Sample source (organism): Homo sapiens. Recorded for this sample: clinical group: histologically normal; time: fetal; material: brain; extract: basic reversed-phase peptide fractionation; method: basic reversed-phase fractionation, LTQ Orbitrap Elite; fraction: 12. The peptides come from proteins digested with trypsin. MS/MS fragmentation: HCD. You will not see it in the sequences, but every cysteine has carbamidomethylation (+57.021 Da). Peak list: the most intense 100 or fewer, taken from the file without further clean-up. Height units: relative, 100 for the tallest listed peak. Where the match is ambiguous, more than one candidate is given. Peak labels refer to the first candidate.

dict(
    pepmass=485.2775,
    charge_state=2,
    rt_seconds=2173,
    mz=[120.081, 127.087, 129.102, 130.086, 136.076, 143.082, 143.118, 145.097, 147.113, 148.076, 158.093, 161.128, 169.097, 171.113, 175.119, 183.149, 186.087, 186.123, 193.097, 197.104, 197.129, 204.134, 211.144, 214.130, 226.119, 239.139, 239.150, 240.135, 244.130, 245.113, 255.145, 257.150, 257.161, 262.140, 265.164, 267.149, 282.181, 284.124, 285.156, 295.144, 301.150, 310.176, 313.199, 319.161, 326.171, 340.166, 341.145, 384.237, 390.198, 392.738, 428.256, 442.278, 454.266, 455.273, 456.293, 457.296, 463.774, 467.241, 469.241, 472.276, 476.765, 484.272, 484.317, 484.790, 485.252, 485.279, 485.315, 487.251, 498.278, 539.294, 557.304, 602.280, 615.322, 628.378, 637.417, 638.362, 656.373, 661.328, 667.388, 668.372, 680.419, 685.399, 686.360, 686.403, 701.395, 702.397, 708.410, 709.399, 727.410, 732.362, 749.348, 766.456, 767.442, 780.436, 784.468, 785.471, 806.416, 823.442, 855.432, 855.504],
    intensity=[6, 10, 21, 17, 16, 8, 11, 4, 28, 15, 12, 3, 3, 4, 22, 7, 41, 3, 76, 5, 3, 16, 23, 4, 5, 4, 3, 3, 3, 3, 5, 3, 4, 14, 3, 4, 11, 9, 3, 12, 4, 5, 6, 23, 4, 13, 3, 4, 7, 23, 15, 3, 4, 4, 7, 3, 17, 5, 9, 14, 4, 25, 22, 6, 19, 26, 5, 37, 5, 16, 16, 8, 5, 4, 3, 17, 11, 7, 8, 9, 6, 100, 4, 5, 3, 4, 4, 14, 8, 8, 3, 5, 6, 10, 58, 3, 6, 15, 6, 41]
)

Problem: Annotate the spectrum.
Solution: 129.102 y1-H2O, 130.086 y1-NH3, 143.118 internal AV-CO, 147.113 y1, 158.093 a2, 171.113 internal AV, 183.149 internal PL-CO, 186.087 b2, 211.144 internal PL, 214.130 internal GR, 244.130 y2-H2O, 245.113 y2-NH3, 257.161 a3, 262.140 y2, 285.156 b3, 313.199 internal VGR, 326.171 internal PLD, 384.237 internal AVGR, 392.738 y7²⁺, 428.256 y8²⁺, 454.266 y4-H2O, 472.276 y4, 476.765 precursor-NH3²⁺, 485.279 precursor²⁺, 498.278 b5, 628.378 y5, 667.388 y6-H2O, 668.372 y6-NH3, 680.419 a7, 685.399 y6, 686.403 y6 M+1, 708.410 b7, 766.456 y7-H2O, 767.442 y7-NH3, 784.468 y7, 785.471 y7 M+1, 806.416 b8-NH3, 823.442 b8, 855.504 y8

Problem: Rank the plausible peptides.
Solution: [Carbamyl]-AAVGRPLDK
Certainty: very strong

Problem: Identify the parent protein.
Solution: Programmed cell death 6-interacting protein (PDCD6IP, Q8WUM4), residues 52 to 60.

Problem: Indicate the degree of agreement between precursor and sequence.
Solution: The m/z should be 485.2774 in theory, so the error is +0.1 ppm.

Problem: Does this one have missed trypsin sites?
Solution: Missed cleavages: none.

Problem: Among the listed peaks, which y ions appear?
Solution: y1, y2, y4, y5, y6, y7 and y8.